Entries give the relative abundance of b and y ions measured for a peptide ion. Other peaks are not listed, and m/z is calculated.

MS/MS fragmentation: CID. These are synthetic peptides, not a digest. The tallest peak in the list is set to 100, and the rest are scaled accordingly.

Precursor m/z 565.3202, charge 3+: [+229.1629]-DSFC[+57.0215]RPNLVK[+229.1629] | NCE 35
• Mz 188.642 | y 2 | ion y1++
• Mz 345.197 | y 22 | ion b1
• Mz 376.276 | y 46 | ion y1
• Mz 400.266 | y 5 | ion y5++
• Mz 432.229 | y 10 | ion b2
• Mz 448.218 | y 56 | ion b5++
• Mz 475.344 | y 40 | ion y2
• Mz 478.316 | y 3 | ion y6++
• Mz 496.745 | y 1 | ion b6++
• Mz 553.766 | y 7 | ion b7++
• Mz 558.331 | y 3 | ion y7++
• Mz 579.298 | y 17 | ion b3
• Mz 588.428 | y 15 | ion y3
• Mz 610.308 | y 10 | ion b8++
• Mz 631.866 | y 6 | ion y8++
• Mz 659.842 | y 17 | ion b9++
• Mz 675.382 | y 100 | ion y9++
• Mz 702.471 | y 7 | ion y4
• Mz 739.328 | y 13 | ion b4
• Mz 799.524 | y 48 | ion y5
• Mz 895.429 | y 2 | ion b5
• Mz 1318.677 | y 1 | ion b9

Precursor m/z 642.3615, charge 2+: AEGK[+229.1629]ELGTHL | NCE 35
• Mz 269.161 | y 14 | ion y2
• Mz 270.661 | y 3 | ion y5++
• Mz 370.208 | y 3 | ion y3
• Mz 427.230 | y 8 | ion y4
• Mz 429.250 | y 2 | ion b6++
• Mz 508.285 | y 2 | ion b8++
• Mz 513.811 | y 2 | ion y7++
• Mz 540.314 | y 13 | ion y5
• Mz 542.322 | y 38 | ion y8++
• Mz 576.814 | y 100 | ion b9++
• Mz 606.843 | y 6 | ion y9++
• Mz 615.366 | y 9 | ion b4
• Mz 669.357 | y 2 | ion y6
• Mz 744.409 | y 16 | ion b5
• Mz 857.493 | y 15 | ion b6
• Mz 914.514 | y 9 | ion b7
• Mz 1015.562 | y 25 | ion b8

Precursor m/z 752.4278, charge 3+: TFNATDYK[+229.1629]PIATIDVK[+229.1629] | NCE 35
• Mz 376.276 | y 44 | ion y1
• Mz 475.344 | y 33 | ion y2
• Mz 543.342 | y 22 | ion y8++
• Mz 585.803 | y 56 | ion b8++
• Mz 590.371 | y 100 | ion y3
• Mz 650.278 | y 22 | ion b6
• Mz 690.872 | y 33 | ion b10++
• Mz 703.455 | y 33 | ion y4
• Mz 721.971 | y 33 | ion y9++
• Mz 726.390 | y 56 | ion b11++
• Mz 776.914 | y 33 | ion b12++
• Mz 803.503 | y 22 | ion y10++
• Mz 804.503 | y 78 | ion y5
• Mz 833.456 | y 44 | ion b13++
• Mz 861.016 | y 33 | ion y11++
• Mz 875.540 | y 33 | ion y6
• Mz 890.970 | y 33 | ion b14++
• Mz 911.540 | y 22 | ion y12++
• Mz 940.504 | y 33 | ion b15++
• Mz 947.059 | y 22 | ion y13++
• Mz 1004.080 | y 44 | ion y14++
• Mz 1085.677 | y 100 | ion y8
• Mz 1170.599 | y 22 | ion b8

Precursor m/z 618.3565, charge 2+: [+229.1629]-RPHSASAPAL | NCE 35
• Mz 203.139 | y 1 | ion y2
• Mz 300.192 | y 29 | ion y3
• Mz 371.229 | y 4 | ion y4
• Mz 386.271 | y 13 | ion b1
• Mz 389.730 | y 7 | ion b5++
• Mz 425.725 | y 1 | ion y9++
• Mz 433.246 | y 16 | ion b6++
• Mz 468.764 | y 48 | ion b7++
• Mz 517.291 | y 38 | ion b8++
• Mz 529.298 | y 3 | ion y6
• Mz 552.809 | y 100 | ion b9++
• Mz 707.415 | y 2 | ion b4
• Mz 753.389 | y 1 | ion y8
• Mz 778.452 | y 5 | ion b5
• Mz 850.442 | y 12 | ion y9
• Mz 865.484 | y 6 | ion b6
• Mz 936.521 | y 54 | ion b7

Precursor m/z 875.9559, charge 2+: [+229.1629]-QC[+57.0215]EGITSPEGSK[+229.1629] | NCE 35
• Mz 358.229 | y 20 | ion b1
• Mz 376.276 | y 15 | ion y1
• Mz 463.308 | y 7 | ion y2
• Mz 518.259 | y 15 | ion b2
• Mz 520.329 | y 69 | ion y3
• Mz 647.302 | y 51 | ion b3
• Mz 649.372 | y 6 | ion y4
• Mz 697.345 | y 1 | ion y11++
• Mz 704.323 | y 31 | ion b4
• Mz 746.425 | y 100 | ion y5
• Mz 817.408 | y 70 | ion b5
• Mz 833.457 | y 54 | ion y6
• Mz 918.455 | y 39 | ion b6
• Mz 934.504 | y 77 | ion y7
• Mz 1005.487 | y 48 | ion b7
• Mz 1047.588 | y 10 | ion y8
• Mz 1102.540 | y 1 | ion b8
• Mz 1104.610 | y 57 | ion y9
• Mz 1231.583 | y 48 | ion b9
• Mz 1233.652 | y 13 | ion y10
• Mz 1288.604 | y 6 | ion b10
• Mz 1375.636 | y 13 | ion b11
• Mz 1393.683 | y 37 | ion y11

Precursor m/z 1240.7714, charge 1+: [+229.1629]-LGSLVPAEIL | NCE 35
• Mz 400.276 | y 4 | ion b2
• Mz 487.308 | y 19 | ion b3
• Mz 542.318 | y 4 | ion y5
• Mz 600.392 | y 45 | ion b4
• Mz 699.460 | y 100 | ion b5
• Mz 796.513 | y 2 | ion b6
• Mz 867.550 | y 7 | ion b7
• Mz 996.593 | y 38 | ion b8
• Mz 1109.677 | y 41 | ion b9

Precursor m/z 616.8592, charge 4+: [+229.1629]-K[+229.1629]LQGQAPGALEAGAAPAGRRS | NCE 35
• Mz 294.218 | y 8 | ion b1++
• Mz 322.185 | y 5 | ion y6++
• Mz 350.760 | y 6 | ion b2++
• Mz 357.704 | y 3 | ion y7++
• Mz 393.222 | y 2 | ion y8++
• Mz 414.789 | y 23 | ion b3++
• Mz 421.733 | y 5 | ion y9++
• Mz 443.300 | y 9 | ion b4++
• Mz 457.252 | y 47 | ion y10++
• Mz 460.916 | y 5 | ion y15+++
• Mz 475.274 | y 6 | ion y4
• Mz 507.329 | y 55 | ion b5++
• Mz 521.773 | y 6 | ion y11++
• Mz 542.848 | y 50 | ion b6++
• Mz 578.315 | y 6 | ion y12++
• Mz 587.428 | y 5 | ion b1
• Mz 591.374 | y 39 | ion b7++
• Mz 619.885 | y 14 | ion b8++
• Mz 626.670 | y 25 | ion y20+++
• Mz 642.344 | y 9 | ion y14++
• Mz 643.363 | y 11 | ion y6
• Mz 655.403 | y 100 | ion b9++
• Mz 690.871 | y 59 | ion y15++
• Mz 700.512 | y 3 | ion b2
• Mz 711.945 | y 56 | ion b10++
• Mz 714.401 | y 3 | ion y7
• Mz 726.389 | y 19 | ion y16++
• Mz 735.095 | y 8 | ion b19+++
• Mz 776.467 | y 62 | ion b11++
• Mz 790.419 | y 6 | ion y17++
• Mz 811.985 | y 9 | ion b12++
• Mz 818.929 | y 36 | ion y18++
• Mz 828.571 | y 3 | ion b3
• Mz 840.496 | y 14 | ion b13++
• Mz 842.459 | y 3 | ion y9
• Mz 876.014 | y 8 | ion b14++
• Mz 882.959 | y 8 | ion y19++
• Mz 885.592 | y 2 | ion b4
• Mz 911.533 | y 6 | ion b15++
• Mz 913.496 | y 3 | ion y10
• Mz 939.501 | y 9 | ion y20++
• Mz 1013.651 | y 5 | ion b5
• Mz 1084.688 | y 9 | ion b6

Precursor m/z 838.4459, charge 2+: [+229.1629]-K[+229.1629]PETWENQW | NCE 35
• Mz 447.199 | y 2 | ion y3
• Mz 457.789 | y 2 | ion b4++
• Mz 550.829 | y 5 | ion b5++
• Mz 587.428 | y 34 | ion b1
• Mz 615.350 | y 19 | ion b6++
• Mz 672.372 | y 28 | ion b7++
• Mz 684.481 | y 3 | ion b2
• Mz 736.401 | y 100 | ion b8++
• Mz 762.321 | y 2 | ion y5
• Mz 813.523 | y 10 | ion b3
• Mz 863.368 | y 1 | ion y6
• Mz 914.571 | y 4 | ion b4
• Mz 1089.464 | y 12 | ion y8
• Mz 1100.651 | y 5 | ion b5
• Mz 1229.693 | y 8 | ion b6
• Mz 1343.736 | y 5 | ion b7